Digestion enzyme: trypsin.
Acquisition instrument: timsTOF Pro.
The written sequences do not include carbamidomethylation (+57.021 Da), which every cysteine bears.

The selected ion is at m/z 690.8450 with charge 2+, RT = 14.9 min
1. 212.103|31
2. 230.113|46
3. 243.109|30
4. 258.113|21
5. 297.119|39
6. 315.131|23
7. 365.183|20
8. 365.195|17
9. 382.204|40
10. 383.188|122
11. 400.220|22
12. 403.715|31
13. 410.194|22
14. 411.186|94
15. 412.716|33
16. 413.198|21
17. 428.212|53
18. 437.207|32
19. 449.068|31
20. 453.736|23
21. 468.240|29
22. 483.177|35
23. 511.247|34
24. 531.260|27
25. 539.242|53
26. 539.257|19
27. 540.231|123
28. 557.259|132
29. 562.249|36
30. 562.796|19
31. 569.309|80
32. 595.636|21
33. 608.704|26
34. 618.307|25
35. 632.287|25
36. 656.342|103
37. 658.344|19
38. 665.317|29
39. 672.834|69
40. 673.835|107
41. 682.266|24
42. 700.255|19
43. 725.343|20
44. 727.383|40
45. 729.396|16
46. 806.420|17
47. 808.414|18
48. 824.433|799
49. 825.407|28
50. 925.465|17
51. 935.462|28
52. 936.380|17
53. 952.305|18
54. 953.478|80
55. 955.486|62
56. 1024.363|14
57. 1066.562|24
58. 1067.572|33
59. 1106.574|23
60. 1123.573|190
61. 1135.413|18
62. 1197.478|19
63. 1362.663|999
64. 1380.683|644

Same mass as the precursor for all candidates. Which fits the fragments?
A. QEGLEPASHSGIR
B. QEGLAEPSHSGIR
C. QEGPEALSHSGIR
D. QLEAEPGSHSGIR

Answer: A, QEGLEPASHSGIR. Series b and y, matched ions: 13 for A, 9 for B, 7 for C and 3 for D.

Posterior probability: 0.99
Annotated peaks: a2+ at 230.113; b2+ at 258.113; b3-H2O+ at 297.119; b3+ at 315.131; a4+ at 400.220; y8-H2O++ at 403.715; b4-NH3+ at 411.186; y8++ at 412.716; b4+ at 428.212; y9-H2O++ at 468.240; b5-H2O+ at 539.242; b5-NH3+ at 540.231; b5+ at 557.259; y5+ at 569.309; y12-NH3++ at 618.307; y6+ at 656.342; b7+ at 725.343; y7+ at 727.383; y8-H2O+ at 806.420; y8+ at 824.433; y9-H2O+ at 935.462; y9+ at 953.478; y10+ at 1066.562; y11-NH3+ at 1106.574; y11+ at 1123.573; parent+ at 1380.683